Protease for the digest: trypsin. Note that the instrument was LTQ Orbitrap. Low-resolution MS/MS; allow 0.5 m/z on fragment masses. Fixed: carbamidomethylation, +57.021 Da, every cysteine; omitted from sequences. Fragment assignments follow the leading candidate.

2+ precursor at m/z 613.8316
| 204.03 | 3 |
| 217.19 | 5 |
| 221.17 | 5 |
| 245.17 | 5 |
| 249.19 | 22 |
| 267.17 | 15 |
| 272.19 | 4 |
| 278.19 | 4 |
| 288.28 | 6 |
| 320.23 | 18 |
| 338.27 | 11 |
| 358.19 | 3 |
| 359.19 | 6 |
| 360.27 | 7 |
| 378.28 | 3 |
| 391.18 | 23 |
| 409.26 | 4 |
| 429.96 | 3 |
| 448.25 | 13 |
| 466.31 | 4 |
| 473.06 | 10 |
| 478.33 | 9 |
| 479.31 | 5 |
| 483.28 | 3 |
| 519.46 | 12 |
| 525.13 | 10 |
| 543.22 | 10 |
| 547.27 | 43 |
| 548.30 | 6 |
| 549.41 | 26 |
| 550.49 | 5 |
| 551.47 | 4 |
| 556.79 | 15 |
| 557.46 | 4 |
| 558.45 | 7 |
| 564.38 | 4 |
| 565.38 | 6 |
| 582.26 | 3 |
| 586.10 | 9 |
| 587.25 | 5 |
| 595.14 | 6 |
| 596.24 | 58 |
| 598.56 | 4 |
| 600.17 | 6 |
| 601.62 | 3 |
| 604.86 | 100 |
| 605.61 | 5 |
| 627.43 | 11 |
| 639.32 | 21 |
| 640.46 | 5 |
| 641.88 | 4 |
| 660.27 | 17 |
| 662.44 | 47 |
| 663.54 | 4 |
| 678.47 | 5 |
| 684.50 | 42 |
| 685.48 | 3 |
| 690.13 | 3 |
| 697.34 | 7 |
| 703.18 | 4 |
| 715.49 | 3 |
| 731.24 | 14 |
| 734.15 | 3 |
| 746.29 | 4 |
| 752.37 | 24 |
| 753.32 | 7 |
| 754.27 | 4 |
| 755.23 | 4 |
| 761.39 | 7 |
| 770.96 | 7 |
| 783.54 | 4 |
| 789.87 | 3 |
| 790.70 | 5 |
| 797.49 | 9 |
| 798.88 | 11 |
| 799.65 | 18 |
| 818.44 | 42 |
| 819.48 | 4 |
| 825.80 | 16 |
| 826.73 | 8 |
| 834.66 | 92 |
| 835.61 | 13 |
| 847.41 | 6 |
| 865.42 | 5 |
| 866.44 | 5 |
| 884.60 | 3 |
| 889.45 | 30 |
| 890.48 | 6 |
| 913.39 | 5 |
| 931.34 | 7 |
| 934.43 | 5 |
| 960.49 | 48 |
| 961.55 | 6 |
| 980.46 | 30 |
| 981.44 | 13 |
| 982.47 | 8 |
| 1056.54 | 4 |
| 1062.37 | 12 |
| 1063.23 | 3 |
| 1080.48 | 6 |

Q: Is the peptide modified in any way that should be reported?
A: Nope.

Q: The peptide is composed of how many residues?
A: Peptide length = 12 residues.

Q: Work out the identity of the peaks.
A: y2 +MK at 278.19 | y4 +SL at 478.33 | y6 +LA at 662.44 | y7 +V at 761.39 | y8 +G at 818.44 | y9 +A at 889.45 | y10 +A at 960.49 | b2 +EH at 267.17 | b4 +AA at 409.26 | b6 +GV at 565.38 | b11 at 1080.48 | b2-H2O at 249.19 | b3-H2O at 320.23 | b5-H2O at 448.25 | b6-H2O at 547.27 | b7-H2O at 660.27 | y3 or b4-H2O at 391.18 | y5 or y11(2+) at 549.41 | prec-H2O(2+) at 604.86 | b6-H2O 13C at 548.30 | y6 13C at 663.54 | y8 13C at 819.48 | y9 13C at 890.48 | y10 13C at 961.55

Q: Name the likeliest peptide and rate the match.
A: EHAAGVLASLMK
Probability: 99%

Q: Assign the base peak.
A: Ion: prec-H2O(2+). m/z: 604.86. Corresponds to the whole peptide after loss of water.

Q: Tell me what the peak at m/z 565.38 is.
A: The ion b6 accounts for m/z 565.38: the first 6 residues (EHAAGV), charge 1+.

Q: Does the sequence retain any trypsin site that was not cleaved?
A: None present.